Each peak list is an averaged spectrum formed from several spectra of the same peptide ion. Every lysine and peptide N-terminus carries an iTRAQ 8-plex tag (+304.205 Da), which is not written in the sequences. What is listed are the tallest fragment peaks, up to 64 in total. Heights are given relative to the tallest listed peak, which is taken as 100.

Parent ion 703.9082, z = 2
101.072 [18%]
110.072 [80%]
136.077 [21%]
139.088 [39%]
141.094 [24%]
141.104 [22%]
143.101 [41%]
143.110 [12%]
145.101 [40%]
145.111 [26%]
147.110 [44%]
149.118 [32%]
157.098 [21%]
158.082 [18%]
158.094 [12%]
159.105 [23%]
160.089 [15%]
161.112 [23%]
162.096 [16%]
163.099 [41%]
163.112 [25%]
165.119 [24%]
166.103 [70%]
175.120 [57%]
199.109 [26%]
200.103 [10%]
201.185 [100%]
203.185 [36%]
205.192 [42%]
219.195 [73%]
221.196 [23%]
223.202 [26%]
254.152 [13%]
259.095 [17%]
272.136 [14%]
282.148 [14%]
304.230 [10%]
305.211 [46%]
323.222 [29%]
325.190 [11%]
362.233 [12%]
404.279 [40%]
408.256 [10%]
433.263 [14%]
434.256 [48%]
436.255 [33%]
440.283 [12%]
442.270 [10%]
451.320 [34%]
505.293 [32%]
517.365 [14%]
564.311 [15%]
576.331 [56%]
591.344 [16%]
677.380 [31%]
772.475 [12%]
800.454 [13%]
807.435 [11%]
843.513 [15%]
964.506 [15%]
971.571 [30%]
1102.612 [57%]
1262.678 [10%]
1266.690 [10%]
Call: MQAATVVINR
Confidence: 90%
Molecular formula: C53[13C]7H107N18[15N]O17S
Backbone bonds with an ion: 5 of 9
Peak assignments: 175.12 y1+, 305.21 whole tag, 436.26 b1+, 971.57 y9+, 101.07 immonium Q, 564.31 b2+, 843.51 y8+, 272.14 y2-NH3+, 772.48 y7+, 158.09 y1-NH3+, 807.44 b5+, 408.26 a1+

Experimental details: Species sampled: Escherichia coli. The experiment used HCD for fragmentation.